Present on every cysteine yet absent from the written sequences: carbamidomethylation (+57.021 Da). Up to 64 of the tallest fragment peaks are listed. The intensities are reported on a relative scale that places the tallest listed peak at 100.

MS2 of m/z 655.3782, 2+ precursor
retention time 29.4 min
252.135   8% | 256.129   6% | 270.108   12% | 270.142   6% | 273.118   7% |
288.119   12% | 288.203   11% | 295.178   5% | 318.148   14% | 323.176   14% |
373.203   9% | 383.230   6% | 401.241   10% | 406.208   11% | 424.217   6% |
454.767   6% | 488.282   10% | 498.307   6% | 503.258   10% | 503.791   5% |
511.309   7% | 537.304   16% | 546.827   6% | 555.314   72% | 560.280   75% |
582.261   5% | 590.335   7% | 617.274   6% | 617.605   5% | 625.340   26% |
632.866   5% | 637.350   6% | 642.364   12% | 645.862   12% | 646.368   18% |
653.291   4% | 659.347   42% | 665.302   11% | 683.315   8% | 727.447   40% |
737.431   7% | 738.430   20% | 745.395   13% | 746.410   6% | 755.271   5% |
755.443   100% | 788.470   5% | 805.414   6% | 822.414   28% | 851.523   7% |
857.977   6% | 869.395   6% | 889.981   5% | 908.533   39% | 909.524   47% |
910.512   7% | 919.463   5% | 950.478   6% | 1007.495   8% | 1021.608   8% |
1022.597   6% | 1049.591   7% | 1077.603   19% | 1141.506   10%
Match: IRLDGSIPGPATL, favoured; else IRLDSGIPGPATL, outside chance
These differ by one swap of neighbours.
Neutral mass: 1308.742 Da
Ion assignments (first sequence):
252.135  PGP internal
383.230  y4-H2O
401.241  y4
498.307  b4
503.791  b10²⁺
537.304  b5-H2O
555.314  y6
590.335  y12-NH3²⁺
625.340  b6-NH3
642.364  b6
646.368  p-H2O²⁺
727.447  a7
737.431  b7-H2O
738.430  b7-NH3
755.443  b7
909.524  b9
1077.603  b11
Apparently also in the isolation window: NAHSATTWSGQYVGGAEAR (3+), giving y5 503.258, y6 560.280, y7 659.347, b7 683.315, y8 822.414, b8 869.395, y9 950.478, y10 1007.495, b11 1141.506

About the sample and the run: The sample was taken from Myxococcus xanthus DK 1622. Sample details: strain: DK1622 background; material: cells. Proteolytic enzyme: trypsin. The fragmentation method was HCD, and the measurements were made on Orbitrap Exploris 480.